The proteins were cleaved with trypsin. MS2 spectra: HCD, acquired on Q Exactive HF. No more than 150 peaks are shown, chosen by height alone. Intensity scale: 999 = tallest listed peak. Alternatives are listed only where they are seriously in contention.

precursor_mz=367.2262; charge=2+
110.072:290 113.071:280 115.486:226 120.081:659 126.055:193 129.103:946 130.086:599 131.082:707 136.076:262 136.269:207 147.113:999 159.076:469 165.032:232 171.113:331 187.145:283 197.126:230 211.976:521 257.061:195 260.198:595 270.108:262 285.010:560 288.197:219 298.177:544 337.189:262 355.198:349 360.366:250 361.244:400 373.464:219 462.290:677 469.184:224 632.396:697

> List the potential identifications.
TGLTTLK
Estimated probability: 99%
Not ruled out: n/a

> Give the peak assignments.
  147.11 y1
  129.10 y1-18
  131.08 a2
  632.40 y6
  462.29 y4
  130.09 y1-17
  260.20 y2
  159.08 b2
  361.24 y3
  355.20 b4-18
  171.11 internal GL
  288.20 y5(2+)